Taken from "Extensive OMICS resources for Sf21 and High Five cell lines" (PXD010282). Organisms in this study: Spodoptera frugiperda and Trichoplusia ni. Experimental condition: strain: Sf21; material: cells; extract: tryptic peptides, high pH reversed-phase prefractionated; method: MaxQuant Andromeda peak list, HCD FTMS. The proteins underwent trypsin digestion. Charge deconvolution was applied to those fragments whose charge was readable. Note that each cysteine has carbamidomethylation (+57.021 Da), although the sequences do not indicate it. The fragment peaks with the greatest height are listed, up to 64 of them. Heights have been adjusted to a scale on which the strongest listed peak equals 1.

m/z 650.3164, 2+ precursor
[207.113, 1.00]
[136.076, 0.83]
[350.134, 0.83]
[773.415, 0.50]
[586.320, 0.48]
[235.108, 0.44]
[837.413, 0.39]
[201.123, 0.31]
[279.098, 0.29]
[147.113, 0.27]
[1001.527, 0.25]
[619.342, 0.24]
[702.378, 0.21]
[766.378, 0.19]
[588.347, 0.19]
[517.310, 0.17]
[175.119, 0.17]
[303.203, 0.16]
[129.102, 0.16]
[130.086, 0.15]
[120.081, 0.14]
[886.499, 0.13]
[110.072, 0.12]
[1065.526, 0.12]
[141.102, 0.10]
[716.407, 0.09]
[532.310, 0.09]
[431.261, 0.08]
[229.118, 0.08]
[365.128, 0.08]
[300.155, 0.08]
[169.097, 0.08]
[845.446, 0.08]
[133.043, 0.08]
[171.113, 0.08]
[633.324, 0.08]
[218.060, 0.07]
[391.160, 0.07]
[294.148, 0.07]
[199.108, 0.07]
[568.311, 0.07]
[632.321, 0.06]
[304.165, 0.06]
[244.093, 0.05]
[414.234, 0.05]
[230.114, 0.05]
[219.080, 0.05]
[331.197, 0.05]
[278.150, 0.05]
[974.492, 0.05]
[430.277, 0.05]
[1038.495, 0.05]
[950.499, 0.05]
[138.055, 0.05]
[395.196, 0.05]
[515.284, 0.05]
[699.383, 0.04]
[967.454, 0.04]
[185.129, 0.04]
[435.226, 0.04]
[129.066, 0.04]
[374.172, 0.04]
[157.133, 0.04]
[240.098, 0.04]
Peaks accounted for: 147.113: y1 | 303.203: y3 | 431.261: y4 | 532.310: y5 | 619.342: y6 | 766.378: y7 | 837.413: y8 | 950.499: y9 | 1065.526: y10 | 235.108: b2 | 350.134: b3 | 129.102: y1-H2O | 130.086: y1-NH3 | 414.234: y4-NH3 | 515.284: y5-NH3 | 702.378: y7-CH4SO | 773.415: y8-CH4SO | 886.499: y9-CH4SO | 1001.527: y10-CH4SO | 207.113: a2 | 157.133: internal IA-CO | 185.129: internal IA | 201.123: internal DI-CO | 219.080: internal AM[+15.9949] | 229.118: internal DI | 230.114: internal TQ | 279.098: internal YD | 300.155: internal DIA | 136.076: immonium Y
Call: AYDIAM[+15.9949]STQGVK (0.99)
Chemical formula: C55H90N14O20S
Calculated mass: 1298.6177 Da
Precursor error: +0.5 ppm
Share of listed intensity explained: 70%
Cleavages seen: 9 of 11
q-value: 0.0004
Neutral mass: 1298.618 Da
Order not shown by the fragments: A1-Y2, G10-V11